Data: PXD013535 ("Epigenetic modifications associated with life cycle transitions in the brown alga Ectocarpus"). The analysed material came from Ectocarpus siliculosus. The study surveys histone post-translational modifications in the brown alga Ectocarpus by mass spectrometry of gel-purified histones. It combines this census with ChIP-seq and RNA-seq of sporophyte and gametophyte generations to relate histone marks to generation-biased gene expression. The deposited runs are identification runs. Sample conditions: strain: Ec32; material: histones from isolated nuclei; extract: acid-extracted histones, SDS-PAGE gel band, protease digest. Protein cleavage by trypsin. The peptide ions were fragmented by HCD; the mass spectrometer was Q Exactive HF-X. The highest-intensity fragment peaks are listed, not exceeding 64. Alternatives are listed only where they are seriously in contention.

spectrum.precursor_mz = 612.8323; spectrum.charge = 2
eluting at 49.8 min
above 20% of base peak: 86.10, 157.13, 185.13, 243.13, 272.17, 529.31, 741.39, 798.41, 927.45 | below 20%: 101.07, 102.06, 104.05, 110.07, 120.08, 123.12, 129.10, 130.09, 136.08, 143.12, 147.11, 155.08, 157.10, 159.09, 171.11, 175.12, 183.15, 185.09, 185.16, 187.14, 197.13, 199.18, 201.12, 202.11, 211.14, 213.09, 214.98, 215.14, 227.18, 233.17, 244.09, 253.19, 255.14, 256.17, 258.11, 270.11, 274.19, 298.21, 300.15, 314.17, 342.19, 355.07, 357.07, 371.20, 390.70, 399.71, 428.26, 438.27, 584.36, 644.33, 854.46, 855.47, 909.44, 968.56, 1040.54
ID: ALIEGPDTGVPR
Confidence: almost certain
Runners-up: none close
Modified residues: none
Molecular formula: C53H89N15O18
Precursor error: -0.8 ppm
Intensity explained: 75%
From protein: Large ribosomal subunit protein eL14 domain-containing protein (Esi_0118_0023, D7FI71)
Protein's organism: Ectocarpus siliculosus
Observed mass: 1223.650 Da
Order taken from the database: A1-L2, G9-V10
Ions assigned:
175.12 → y1 +R
272.17 → y2 +P
428.26 → y4 +GV
529.31 → y5 +T
644.33 → y6 +D
741.39 → y7 +P
371.20 → y7 2+
798.41 → y8 +G
399.71 → y8 2+
927.45 → y9 +E
1040.54 → y10 +I
185.13 → b2 +AL
298.21 → b3 +I
255.14 → y2-NH3
390.70 → y8-H2O 2+
909.44 → y9-H2O
157.13 → a2
129.10 → internal-GV-CO
155.08 → internal-GP
157.10 → internal-GV
185.09 → internal-PD-CO
197.13 → internal-VP
199.18 → internal-LI-CO
213.09 → internal-PD
215.14 → internal-IE-CO
227.18 → internal-LI
243.13 → internal-IE
270.11 → internal-GPD
300.15 → internal-IEG
86.10 → immonium L/I
102.06 → immonium E